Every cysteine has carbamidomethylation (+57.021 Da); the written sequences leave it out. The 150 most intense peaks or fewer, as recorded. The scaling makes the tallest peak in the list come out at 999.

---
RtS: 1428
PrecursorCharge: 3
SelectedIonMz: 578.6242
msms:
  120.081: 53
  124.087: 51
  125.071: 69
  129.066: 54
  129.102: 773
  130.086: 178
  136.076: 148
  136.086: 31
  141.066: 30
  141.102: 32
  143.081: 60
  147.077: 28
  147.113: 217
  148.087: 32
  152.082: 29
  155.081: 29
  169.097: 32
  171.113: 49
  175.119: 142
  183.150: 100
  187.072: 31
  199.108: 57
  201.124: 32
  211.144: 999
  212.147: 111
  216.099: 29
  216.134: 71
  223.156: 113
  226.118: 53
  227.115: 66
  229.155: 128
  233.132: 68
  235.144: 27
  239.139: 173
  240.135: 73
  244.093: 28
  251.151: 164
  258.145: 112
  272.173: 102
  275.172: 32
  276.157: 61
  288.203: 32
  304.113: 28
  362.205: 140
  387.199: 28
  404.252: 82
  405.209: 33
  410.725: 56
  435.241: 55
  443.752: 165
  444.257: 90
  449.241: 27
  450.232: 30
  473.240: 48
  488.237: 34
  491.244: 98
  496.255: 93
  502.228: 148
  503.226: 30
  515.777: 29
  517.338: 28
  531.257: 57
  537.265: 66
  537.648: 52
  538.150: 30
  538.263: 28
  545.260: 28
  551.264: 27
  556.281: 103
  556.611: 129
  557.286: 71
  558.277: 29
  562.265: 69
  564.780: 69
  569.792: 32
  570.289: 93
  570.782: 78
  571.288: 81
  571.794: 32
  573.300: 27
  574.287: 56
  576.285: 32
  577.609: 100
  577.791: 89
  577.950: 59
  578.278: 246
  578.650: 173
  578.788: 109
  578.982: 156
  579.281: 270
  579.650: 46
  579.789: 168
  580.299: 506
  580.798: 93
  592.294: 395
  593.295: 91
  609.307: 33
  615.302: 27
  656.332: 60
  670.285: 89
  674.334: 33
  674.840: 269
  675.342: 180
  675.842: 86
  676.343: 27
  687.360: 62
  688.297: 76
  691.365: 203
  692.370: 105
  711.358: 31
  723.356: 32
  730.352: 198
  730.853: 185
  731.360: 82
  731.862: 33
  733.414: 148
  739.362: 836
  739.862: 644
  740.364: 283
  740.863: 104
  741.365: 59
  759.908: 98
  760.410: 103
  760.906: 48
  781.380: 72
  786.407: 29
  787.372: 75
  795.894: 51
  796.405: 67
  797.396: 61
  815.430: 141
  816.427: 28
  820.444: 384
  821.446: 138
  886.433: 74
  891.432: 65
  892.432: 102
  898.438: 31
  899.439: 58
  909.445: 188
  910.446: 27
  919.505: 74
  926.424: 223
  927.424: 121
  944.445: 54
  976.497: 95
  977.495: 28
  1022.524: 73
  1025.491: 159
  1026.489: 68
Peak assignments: 129.102 = y1-H2O | 592.294 = y5 | 926.424 = b8-H2O | 147.113 = y1 | 691.365 = y6 | 730.352 = b13++ | 730.853 = b13++ 13C | 130.086 = y1-NH3 | 1025.491 = b9-H2O | 362.205 = y3 | 927.424 = b8-H2O 13C | 258.145 = b2 | 692.370 = y6 13C | 491.244 = y4 | 976.497 = y9 | 593.295 = y5 13C | 731.360 = b13++ 13C2 | 240.135 = b2-H2O | 1026.489 = b9-H2O 13C | 537.265 = y10-NH3++ | 797.396 = b7-H2O | 574.287 = y5-H2O | 944.445 = b8 | 473.240 = y4-H2O | 488.237 = b4 | 674.334 = y6-NH3 | 731.862 = b13++ 13C3 | 275.172 = y2 | 786.407 = y14-H2O++ | 977.495 = y9 13C | 387.199 = int(ETR) | 615.302 = y11-NH3++
Suggested sequence: [+43.0058]-TIETRNGEVVTESQK [90%]
Mods: carbamylation on the N-terminus
Molecular formula: C70H120N22O29
Error: -4.8 ppm
Backbone bonds with an ion: 10 of 14
From protein: Peripherin (PRPH, P41219)

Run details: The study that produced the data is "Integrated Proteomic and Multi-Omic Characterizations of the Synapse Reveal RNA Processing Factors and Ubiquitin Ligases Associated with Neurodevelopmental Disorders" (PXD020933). The study's record names Homo sapiens and Mus musculus. Recorded for this sample: strain: hiPSC-derived induced neurons; material: induced neurons; time: 3 weeks; extract: postsynaptic density fraction. Digestion enzyme: trypsin. Instrument: Q Exactive, HCD.